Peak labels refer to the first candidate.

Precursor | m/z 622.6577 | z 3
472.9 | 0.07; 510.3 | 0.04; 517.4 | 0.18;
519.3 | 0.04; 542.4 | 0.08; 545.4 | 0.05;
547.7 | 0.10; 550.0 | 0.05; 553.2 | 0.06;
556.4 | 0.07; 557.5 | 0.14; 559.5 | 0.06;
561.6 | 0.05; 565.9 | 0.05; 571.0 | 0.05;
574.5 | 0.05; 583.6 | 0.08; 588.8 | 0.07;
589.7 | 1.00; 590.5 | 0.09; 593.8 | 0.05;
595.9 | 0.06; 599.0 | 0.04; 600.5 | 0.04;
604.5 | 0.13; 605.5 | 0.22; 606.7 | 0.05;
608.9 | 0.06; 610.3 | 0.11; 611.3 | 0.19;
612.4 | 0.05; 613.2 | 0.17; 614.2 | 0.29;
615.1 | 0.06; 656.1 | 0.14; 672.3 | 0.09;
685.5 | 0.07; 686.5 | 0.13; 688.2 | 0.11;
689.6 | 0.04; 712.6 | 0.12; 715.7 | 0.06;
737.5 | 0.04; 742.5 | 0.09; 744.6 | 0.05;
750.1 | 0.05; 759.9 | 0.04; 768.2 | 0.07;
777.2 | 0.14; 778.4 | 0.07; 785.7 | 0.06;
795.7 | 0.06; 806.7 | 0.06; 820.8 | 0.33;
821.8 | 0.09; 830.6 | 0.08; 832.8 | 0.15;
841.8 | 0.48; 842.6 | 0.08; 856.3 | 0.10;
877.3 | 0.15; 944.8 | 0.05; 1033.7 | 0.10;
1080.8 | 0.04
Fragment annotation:
y5	545.4
y8	830.6
y9++	472.9
y13++	656.1
y14++	712.6
y15++	777.2
y16++	841.8
y17++	877.3
b5	556.4
b6	613.2
Match: LAEELGHTANN(deam)GLDIAVK
Certainty: 0.80
Could also be: LAEELGHTAN(deam)NGLDIAVK (prob. 0.15)
Observed mass: 1864.951 Da

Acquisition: The analysed material came from Selaginella moellendorffii. Recorded for this sample: run type: fraction series; material: green tissue; extract: native protein extract, size exclusion chromatography; fraction: SEC fraction 12. For digestion, trypsin was used. For these measurements the instrument was Orbitrap Fusion Lumos. Fragment m/z values are accurate only to about 0.5.